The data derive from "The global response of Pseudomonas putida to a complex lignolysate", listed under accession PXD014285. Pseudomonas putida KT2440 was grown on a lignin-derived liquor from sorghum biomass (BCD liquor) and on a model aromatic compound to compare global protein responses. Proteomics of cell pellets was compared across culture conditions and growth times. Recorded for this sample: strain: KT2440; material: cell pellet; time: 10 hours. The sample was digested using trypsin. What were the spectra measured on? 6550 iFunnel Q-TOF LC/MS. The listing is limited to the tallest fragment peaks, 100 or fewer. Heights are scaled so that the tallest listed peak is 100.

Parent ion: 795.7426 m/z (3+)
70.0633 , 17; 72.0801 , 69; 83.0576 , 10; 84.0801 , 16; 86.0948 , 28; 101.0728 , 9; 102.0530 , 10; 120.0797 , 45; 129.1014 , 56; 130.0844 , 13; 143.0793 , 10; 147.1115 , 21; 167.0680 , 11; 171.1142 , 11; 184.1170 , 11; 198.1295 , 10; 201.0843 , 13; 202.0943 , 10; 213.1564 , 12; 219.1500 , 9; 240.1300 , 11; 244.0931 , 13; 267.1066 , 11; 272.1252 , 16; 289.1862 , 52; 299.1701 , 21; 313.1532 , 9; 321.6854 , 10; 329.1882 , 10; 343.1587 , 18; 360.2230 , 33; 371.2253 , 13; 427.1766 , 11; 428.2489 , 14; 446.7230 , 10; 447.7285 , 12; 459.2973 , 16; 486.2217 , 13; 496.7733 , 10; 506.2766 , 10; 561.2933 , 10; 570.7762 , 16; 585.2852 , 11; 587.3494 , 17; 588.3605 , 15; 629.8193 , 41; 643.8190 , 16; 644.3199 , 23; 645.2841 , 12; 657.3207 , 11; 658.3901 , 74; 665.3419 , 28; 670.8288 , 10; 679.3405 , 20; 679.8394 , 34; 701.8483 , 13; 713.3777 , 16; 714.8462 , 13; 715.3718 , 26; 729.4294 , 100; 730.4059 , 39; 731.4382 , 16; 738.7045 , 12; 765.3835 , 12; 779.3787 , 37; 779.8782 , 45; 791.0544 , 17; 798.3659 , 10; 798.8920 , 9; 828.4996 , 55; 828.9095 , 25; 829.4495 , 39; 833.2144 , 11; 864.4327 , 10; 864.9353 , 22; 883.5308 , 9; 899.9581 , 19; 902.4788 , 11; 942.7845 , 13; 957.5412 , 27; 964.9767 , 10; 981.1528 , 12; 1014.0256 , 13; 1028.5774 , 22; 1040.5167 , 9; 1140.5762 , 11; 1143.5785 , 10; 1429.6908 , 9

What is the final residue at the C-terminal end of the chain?
K, lysine.

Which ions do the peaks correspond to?
imm. P (70.0633) | imm. V (72.0801) | imm. K-NH3 (84.0801) | imm. L/I (86.0948) | imm. Q (101.0728) | imm. F (120.0797) | a(2) (129.1014) | y(1)-NH3 (130.0844) | y(1) (147.1115) | int. GI (171.1142) | int. GEG (244.0931) | int. AAE (272.1252) | y(3) (289.1862) | int. AQV (299.1701) | b(4) (343.1587) | y(4) (360.2230) | int. GIEK (428.2489) | y(5) (459.2973) | y(11)-NH3++ (506.2766) | b(6) (585.2852) | y(6) (587.3494) | b(12)++ (643.8190) | b(12)++ 13C (644.3199) | y(7) (658.3901) | b(13)-NH3++ (670.8288) | b(13)++ (679.3405) | b(13)++ 13C (679.8394) | b(7) (713.3777) | b(14)++ (714.8462) | y(8) (729.4294) | b(15)++ (779.3787) | y(16)-NH3++ (779.8782) | y(9) (828.4996) | b(16)++ (828.9095) | b(17)++ (864.4327) | b(18)++ (899.9581) | y(10) (957.5412) | y(11) (1028.5774) | b(21)-NH3++ (1040.5167) | y(23)++ (1143.5785)

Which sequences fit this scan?
VGEGIEKPVDDFAAEVAAQVAAAK
Match probability: 0.99

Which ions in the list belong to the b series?
b4, b6, b7, b12, b13, b14, b15, b16, b17 and b18.

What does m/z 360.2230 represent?
Peak m/z 360.2230 -> y(4): the last 4 residues (AAAK), charge 1+.

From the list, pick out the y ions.
y1, y3, y4, y5, y6, y7, y8, y9, y10, y11 and y23.